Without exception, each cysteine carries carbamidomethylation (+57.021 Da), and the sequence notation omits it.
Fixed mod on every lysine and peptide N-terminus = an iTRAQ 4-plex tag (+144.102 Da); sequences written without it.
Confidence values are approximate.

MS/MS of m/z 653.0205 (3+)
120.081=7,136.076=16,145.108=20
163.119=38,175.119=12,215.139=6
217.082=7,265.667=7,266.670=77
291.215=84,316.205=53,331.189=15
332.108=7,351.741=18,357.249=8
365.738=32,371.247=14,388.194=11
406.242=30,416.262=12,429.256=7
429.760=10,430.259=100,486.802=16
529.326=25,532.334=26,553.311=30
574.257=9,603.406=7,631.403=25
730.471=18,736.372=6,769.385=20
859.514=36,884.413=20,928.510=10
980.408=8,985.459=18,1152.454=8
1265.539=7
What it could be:
  KDVVELTDDTFDK (99%)
Modifications: only the fixed ones
Error: -1.0 ppm
Protein match: Protein disulfide-isomerase A6 (Pdia6, Q922R8)
Precursor neutral mass: 1956.040 Da
Residues the ladder does not order: K1-D2, D9-T10
Peak labels: {"120.081": "imm F", "145.108": "cleaved tag", "215.139": "internal LT", "217.082": "internal TD", "266.670": "b2 2+", "291.215": "y1", "316.205": "b3 2+", "332.108": "internal TDD", "365.738": "b4 2+", "406.242": "y2", "430.259": "b5 2+", "486.802": "b6 2+", "532.334": "b2", "553.311": "y3", "603.406": "a3", "631.403": "b3", "730.471": "b4", "769.385": "y5", "859.514": "b5", "884.413": "y6", "985.459": "y7"}

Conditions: The sample under study is from Mus musculus. Sample details: material: sperm; itraq mix: Cmtm4 knockout and wild type. Protease: trypsin. Analysis was carried out on Q Exactive.